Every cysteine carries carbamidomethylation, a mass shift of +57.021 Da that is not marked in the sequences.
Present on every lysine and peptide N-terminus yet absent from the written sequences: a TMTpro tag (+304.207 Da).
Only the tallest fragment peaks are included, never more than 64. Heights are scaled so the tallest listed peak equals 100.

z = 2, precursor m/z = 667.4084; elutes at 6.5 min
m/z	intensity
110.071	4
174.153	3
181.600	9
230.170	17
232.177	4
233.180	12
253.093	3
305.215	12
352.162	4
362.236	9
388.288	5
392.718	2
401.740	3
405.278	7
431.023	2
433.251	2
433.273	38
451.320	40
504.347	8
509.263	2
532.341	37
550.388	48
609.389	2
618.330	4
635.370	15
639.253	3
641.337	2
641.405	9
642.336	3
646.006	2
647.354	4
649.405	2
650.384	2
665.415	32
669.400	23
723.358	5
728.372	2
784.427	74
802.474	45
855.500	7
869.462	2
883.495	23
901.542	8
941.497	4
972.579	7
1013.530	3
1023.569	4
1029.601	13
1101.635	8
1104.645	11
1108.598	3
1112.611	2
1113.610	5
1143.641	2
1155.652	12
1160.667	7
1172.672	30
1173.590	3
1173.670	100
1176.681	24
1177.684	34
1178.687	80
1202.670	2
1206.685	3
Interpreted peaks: y1 +K at 451.320, y2 +V at 550.388, y3 +D at 665.415, y4 +H at 802.474, y4^2 at 401.740, y5 +V at 901.542, y6 +A at 972.579, b1 +G at 362.236, b2 +A at 433.273, b3 +V at 532.341, b4 +H at 669.400, b5 +D at 784.427, b5^2 at 392.718, b6 +V at 883.495, b6-H2O^2 at 433.251, a2 at 405.278, a3 at 504.347, a4 at 641.405, a6 at 855.500, int(HD) at 253.093, int(VHD) at 352.162, imm(H) at 110.071, intact tag at 305.215
First choice: GAVHDVK (prob. 95%)
Modifications: only the fixed ones | Elemental formula: C47[13C]14H102N12[15N]4O16 | Calculated mass: 1332.8011 Da | Explained intensity: 50% | Backbone bonds with an ion: 6 of 6 | Organism: Homo sapiens | Measured neutral mass: 1332.802 Da

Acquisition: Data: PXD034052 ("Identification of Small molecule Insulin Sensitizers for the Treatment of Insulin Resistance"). The sample was prepared from Mus musculus. The proteins were cleaved with trypsin. Acquisition: HCD on Orbitrap Eclipse.